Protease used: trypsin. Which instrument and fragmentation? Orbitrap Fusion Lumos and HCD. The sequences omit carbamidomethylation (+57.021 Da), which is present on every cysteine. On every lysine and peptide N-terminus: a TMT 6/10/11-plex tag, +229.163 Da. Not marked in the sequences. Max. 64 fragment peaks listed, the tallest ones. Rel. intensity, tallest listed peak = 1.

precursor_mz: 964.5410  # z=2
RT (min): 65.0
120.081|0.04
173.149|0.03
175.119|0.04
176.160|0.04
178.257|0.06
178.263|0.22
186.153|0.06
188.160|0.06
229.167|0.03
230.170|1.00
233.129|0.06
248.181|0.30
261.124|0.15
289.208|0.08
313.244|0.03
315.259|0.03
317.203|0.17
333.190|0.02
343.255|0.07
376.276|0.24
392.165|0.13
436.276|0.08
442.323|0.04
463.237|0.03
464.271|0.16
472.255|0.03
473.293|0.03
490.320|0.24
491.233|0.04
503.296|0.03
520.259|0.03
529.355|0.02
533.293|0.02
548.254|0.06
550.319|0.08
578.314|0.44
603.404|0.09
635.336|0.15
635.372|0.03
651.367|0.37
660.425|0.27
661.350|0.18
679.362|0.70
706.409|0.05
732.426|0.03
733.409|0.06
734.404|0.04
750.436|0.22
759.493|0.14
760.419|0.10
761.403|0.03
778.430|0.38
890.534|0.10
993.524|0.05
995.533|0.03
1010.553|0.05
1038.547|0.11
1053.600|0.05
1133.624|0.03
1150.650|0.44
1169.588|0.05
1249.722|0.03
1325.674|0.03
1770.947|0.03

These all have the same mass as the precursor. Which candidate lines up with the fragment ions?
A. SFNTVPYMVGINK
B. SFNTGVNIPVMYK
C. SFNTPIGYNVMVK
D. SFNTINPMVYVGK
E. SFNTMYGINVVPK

The peptide is SFNTVPYMVGINK (A). b and y ions that find a matching peak: 17 for A, 6 for B, 6 for C, 6 for D and 6 for E.

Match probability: 99%
Peak identities:
120.081 → imm F
230.170 → whole tag
233.129 → internal PY-CO
261.124 → internal PY
289.208 → a1
317.203 → b1
376.276 → y1
392.165 → internal PYM
436.276 → a2
464.271 → b2
473.293 → y2-NH3
490.320 → y2
491.233 → internal VPYM
548.254 → internal PYMVG
550.319 → a3
578.314 → b3
603.404 → y3
651.367 → a4
660.425 → y4
661.350 → b4-H2O
679.362 → b4
750.436 → a5
759.493 → y5
760.419 → b5-H2O
761.403 → b5-NH3
778.430 → b5
890.534 → y6
1010.553 → a7
1038.547 → b7
1053.600 → y7
1133.624 → y8-NH3
1150.650 → y8
1169.588 → b8
1249.722 → y9
1325.674 → b10